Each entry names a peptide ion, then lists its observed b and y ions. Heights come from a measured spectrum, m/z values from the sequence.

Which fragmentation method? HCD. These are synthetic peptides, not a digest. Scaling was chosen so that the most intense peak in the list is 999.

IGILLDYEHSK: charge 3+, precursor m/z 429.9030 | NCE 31
147.113 60 y1
171.113 500 b2
234.145 150 y2
284.197 639 b3
332.158 70 y5++
371.204 440 y3
389.672 40 y6++
397.281 80 b4
446.214 130 y7++
500.246 170 y4
502.756 130 y8++
587.809 20 y10++
625.392 10 b6
663.310 559 y5
778.337 999 y6
891.421 699 y7
1004.505 380 y8

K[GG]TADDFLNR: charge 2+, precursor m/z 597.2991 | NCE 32
175.119 70 y1
289.162 60 y2
344.193 80 b2
402.246 60 y3
415.230 40 b3
530.257 20 b4
549.314 260 y4
645.284 30 b5
664.341 260 y5
779.368 280 y6
792.352 20 b6
850.405 999 y7
905.436 20 b7
951.453 649 y8

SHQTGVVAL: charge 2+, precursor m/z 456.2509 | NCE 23
132.102 380 y1
203.139 629 y2
225.098 30 b2
302.207 50 y3
305.651 40 b6++
353.157 40 b3
355.185 190 b7++
390.704 120 b8++
454.204 30 b4
511.226 40 b5
610.294 639 b6
709.363 999 b7
780.400 529 b8

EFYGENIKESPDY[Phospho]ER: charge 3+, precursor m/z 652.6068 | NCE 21
175.119 10 y1
277.118 140 b2
380.139 420 y5++
423.655 110 y6++
552.224 160 y8++
608.766 80 y9++
662.218 50 y4
665.787 330 y10++
730.309 100 y11++
758.819 999 y12++
840.351 669 y13++
846.303 60 y6
913.885 10 y14++
975.346 10 y7

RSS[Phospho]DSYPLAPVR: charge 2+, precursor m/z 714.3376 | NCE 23
175.119 330 y1
244.140 400 b2
371.240 569 y3
411.139 150 b3
442.277 160 y4
526.166 609 b4
613.198 130 b5
652.414 999 y6
776.261 360 b6
815.477 180 y7
902.509 669 y8
986.398 230 b8
1017.536 500 y9
1057.435 519 b9
1184.535 270 y10
1253.556 220 b11